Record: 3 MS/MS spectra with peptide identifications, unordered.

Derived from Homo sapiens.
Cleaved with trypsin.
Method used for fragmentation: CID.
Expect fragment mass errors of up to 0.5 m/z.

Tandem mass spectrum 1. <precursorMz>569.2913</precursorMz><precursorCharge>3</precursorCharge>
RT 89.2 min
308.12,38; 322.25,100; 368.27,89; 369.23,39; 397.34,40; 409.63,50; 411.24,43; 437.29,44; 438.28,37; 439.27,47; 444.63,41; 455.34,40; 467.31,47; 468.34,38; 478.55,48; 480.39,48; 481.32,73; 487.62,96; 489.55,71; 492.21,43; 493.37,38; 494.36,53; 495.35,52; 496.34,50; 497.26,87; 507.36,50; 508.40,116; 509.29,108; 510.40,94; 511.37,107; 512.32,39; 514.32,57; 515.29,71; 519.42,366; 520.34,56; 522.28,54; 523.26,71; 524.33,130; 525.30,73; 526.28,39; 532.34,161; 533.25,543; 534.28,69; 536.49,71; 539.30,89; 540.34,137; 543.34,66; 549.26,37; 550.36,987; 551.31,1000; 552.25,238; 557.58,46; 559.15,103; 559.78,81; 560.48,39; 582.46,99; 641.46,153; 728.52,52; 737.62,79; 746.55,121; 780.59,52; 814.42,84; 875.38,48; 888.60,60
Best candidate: TIQAEFQC[Carbamidomethyl]SPGQIVK 0.90
Intensity explained: 17%; Source protein: CCN family member 3 (CCN3, P48745); Residues whose order the peaks leave open: T1-I2, Q3-E5, F6-Q7, P10-K15
Fragment assignments:
524.33  b9-H2O++
533.25  b9++
543.34  b5+
582.46  y10++
641.46  y6+
728.52  y7+
746.55  y13++
888.60  y8+

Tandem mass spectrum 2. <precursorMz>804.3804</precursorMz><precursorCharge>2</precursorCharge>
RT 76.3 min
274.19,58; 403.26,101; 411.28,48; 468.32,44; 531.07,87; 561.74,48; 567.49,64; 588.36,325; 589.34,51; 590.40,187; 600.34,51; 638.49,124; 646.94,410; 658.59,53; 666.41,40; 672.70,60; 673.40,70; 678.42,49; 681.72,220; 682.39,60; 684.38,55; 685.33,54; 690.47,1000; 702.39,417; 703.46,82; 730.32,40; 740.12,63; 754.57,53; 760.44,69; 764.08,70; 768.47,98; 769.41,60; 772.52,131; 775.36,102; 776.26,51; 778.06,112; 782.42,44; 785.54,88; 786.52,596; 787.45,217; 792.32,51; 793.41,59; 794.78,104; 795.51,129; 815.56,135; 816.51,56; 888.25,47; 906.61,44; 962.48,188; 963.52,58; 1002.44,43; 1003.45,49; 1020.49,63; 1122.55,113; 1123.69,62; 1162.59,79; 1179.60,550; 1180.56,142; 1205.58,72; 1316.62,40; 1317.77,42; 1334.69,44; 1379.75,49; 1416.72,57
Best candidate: EVSLGC[Carbamidomethyl]M[Oxidation]LNGQEVR 0.99
Intensity explained: 64%; Source protein: Beta-2-syntrophin (SNTB2, Q13425); Residues whose order the peaks leave open: G10-Q11, V13-R14
Fragment assignments:
274.19  y2+
403.26  y3+
411.28  b4-H2O+
468.32  b5-H2O+
561.74  y9++
588.36  y5+
589.34  y5+ M+1
590.40  y10++
646.94  y11++
684.38  y6-H2O+
690.47  y12++
702.39  y6+
703.46  y6+ M+1
740.12  y13++
775.36  b7-H2O+
776.26  b7-H2O+ M+1
793.41  b7+
795.51  prec-H2O++
815.56  y7+
816.51  y7+ M+1
962.48  y8+
963.52  y8+ M+1
1002.44  b9-H2O+
1003.45  b9-NH3+
1020.49  b9+
1122.55  y9+
1123.69  y9+ M+1
1162.59  y10-NH3+
1179.60  y10+
1180.56  y10+ M+1
1205.58  b11+
1316.62  b12-H2O+
1334.69  b12+
1379.75  y12+
1416.72  b13-NH3+

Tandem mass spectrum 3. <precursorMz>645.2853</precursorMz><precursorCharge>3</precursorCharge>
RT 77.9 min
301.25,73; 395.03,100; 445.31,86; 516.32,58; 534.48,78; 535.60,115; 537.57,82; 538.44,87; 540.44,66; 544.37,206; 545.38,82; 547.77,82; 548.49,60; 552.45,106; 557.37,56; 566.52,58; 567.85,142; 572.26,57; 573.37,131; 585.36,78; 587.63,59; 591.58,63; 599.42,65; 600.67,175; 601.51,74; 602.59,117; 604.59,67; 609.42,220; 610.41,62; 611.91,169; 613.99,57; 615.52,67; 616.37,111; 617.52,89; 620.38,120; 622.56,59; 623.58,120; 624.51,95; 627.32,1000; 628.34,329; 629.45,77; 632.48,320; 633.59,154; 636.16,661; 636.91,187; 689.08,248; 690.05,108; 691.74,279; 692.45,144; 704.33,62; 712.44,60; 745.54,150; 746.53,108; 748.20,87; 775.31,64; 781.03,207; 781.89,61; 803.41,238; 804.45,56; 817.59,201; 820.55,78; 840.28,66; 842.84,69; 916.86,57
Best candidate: TSSYLC[Carbamidomethyl]QYQC[Carbamidomethyl]VNEPGK 0.99
Intensity explained: 20%; Source protein: EGF-containing fibulin-like extracellular matrix protein 1 (EFEMP1, Q12805); Residues whose order the peaks leave open: S2-Y4, Y8-Q9, C10-V11, N12-E13, P14-K16
Fragment assignments:
301.25  y3+
544.37  y5+
545.38  y5+ M+1
547.77  y9++
552.45  b5+
611.91  y10++
691.74  y11++
712.44  b6+
748.20  y12++
803.41  y7+
804.45  y7+ M+1
817.59  b13++
840.28  b7+
916.86  y15++